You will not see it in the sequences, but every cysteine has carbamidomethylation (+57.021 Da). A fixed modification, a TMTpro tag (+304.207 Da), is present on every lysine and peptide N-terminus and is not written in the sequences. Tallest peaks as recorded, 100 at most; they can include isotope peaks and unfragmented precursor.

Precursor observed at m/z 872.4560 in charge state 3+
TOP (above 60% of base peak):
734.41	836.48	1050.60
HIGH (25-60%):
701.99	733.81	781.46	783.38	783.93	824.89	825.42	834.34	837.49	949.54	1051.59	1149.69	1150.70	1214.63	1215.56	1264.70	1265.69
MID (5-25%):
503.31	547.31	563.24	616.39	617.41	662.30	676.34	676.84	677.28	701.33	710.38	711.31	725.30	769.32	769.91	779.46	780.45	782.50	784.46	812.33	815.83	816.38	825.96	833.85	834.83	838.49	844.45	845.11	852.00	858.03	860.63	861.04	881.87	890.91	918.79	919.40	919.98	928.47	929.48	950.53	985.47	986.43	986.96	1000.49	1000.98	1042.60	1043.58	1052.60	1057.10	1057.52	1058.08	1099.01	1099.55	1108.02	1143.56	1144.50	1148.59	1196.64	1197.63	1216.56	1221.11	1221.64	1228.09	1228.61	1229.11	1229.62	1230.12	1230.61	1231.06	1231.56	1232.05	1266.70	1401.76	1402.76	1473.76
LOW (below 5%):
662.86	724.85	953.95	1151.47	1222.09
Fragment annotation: 503.31 y4, 616.39 y5, 779.46 y6, 836.48 y7, 949.54 y8, 1050.60 y9, 1149.69 y10, 1264.70 y11, 1401.76 y12, 701.33 y12(2+), 844.45 y16(2+), 547.31 b2, 710.38 b3, 781.46 b4, 928.47 b5, 985.47 b6, 1042.60 b7, 1143.56 b8, 1214.63 b9, 676.34 b10(2+), 733.81 b11(2+), 783.38 b12(2+), 834.34 b13(2+), 1000.98 b16(2+), 1057.52 b17(2+), 1221.11 b20(2+), 1196.64 b9-18, 724.85 b11-18(2+), 824.89 b13-18(2+), 617.41 y5 M+1, 711.31 b3 M+1, 780.45 y6 M+1, 782.50 b4 M+1, 837.49 y7 M+1, 929.48 b5 M+1, 950.53 y8 M+1, 986.43 b6 M+1, 1043.58 b7 M+1, 1051.59 y9 M+1, 1144.50 b8 M+1, 1150.70 y10 M+1, 1215.56 b9 M+1, 1402.76 y12 M+1
Matches:
- NQYAFGGTAHDVTIGYLTVQR: 0.99
PTMs: only the fixed ones
Precursor mass error: -0.1 ppm
Share of listed intensity explained: 55%
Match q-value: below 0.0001
Species: Streptomyces formicae
Precursor neutral mass: 2614.346 Da
Residues the ladder does not order: N1-Q2, T18-Q20

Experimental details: The sample analysed here came from Streptomyces formicae. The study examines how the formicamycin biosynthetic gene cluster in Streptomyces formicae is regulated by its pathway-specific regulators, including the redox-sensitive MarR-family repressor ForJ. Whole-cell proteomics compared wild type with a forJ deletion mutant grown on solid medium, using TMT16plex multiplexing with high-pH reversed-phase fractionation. Conditions of this sample: material: whole-cell biomass; medium: SFM agar; time: 5 days growth. Proteins were subjected to digestion with trypsin. Spectra were recorded on Orbitrap Eclipse using CID fragmentation. MS2 resolution: low (0.5 m/z tolerance).